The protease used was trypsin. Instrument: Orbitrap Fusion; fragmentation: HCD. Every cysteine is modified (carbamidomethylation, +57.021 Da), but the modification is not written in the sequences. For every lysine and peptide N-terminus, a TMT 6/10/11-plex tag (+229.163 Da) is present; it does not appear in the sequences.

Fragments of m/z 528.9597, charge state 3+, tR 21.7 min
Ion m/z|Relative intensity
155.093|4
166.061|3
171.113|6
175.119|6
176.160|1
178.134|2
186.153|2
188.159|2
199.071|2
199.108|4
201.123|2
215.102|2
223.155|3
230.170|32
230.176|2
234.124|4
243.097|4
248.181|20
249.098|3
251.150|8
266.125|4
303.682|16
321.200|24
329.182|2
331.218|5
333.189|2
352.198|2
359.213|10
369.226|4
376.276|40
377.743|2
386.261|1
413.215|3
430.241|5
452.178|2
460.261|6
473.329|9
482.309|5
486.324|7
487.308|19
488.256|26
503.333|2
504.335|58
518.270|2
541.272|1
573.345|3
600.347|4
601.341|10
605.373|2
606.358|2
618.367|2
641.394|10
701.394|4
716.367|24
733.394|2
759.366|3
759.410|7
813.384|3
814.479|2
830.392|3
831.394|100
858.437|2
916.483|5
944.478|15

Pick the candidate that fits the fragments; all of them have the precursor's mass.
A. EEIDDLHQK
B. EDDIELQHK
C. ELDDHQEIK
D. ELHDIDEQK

A, i.e. EEIDDLHQK.

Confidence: near certain
Fragment matches:
m/z 831.394: b5
m/z 504.335: y2
m/z 376.276: y1
m/z 230.170: intact tag
m/z 488.256: b2
m/z 321.200: y3++
m/z 716.367: b4
m/z 487.308: y2-NH3
m/z 944.478: b6
m/z 359.213: b1
m/z 641.394: y3
m/z 601.341: b3
m/z 251.150: internal LH
m/z 486.324: y2-H2O
m/z 460.261: a2
m/z 916.483: a6
m/z 331.218: a1
m/z 266.125: internal HQ
m/z 369.226: y4-NH3++
m/z 223.155: internal LH-CO
m/z 573.345: a3
m/z 813.384: b5-H2O
m/z 377.743: y4++
m/z 541.272: b7++